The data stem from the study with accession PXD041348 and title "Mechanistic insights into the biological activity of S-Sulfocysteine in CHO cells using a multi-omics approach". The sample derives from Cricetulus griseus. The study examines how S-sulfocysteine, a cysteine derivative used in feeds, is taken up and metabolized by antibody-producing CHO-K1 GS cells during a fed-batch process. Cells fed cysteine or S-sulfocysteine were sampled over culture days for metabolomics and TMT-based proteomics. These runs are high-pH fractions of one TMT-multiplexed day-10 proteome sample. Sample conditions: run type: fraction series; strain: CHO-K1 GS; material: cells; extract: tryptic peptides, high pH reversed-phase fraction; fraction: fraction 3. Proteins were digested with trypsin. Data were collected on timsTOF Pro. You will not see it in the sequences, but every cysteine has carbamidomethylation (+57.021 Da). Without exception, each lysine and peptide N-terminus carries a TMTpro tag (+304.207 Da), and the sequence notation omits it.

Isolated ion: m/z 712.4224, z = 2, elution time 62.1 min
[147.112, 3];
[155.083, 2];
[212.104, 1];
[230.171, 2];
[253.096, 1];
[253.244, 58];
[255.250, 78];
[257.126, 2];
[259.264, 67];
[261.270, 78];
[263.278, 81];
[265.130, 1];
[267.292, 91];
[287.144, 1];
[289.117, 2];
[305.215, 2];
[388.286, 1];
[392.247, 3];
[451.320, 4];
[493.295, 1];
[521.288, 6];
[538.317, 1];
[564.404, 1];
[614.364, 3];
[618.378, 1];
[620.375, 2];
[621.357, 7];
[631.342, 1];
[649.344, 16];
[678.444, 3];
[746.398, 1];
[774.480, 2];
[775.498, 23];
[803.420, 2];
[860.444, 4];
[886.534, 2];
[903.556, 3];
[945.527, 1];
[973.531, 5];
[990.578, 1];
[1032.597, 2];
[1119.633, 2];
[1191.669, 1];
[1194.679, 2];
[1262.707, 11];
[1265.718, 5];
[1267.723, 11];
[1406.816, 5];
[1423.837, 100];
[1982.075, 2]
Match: SEQPGGLK
Reliability: 0.90
PTMs: only the fixed ones | Elemental formula: C50[13C]14H108N12[15N]4O19 | Mass error: -1.8 ppm | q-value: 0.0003 | Measured neutral mass: 1422.830 Da
Matched peaks:
- y1, 451.320
- y2, 564.404
- y4, 678.444
- y5, 775.498
- y6, 903.556
- y7, 1032.597
- b1, 392.247
- b2, 521.288
- b3, 649.344
- b4, 746.398
- b5, 803.420
- b6, 860.444
- b7, 973.531
- y6-NH3, 886.534
- b3-H2O, 631.342
- a2, 493.295
- a3, 621.357
- a7, 945.527
- precursor, 1423.837
- whole tag, 305.215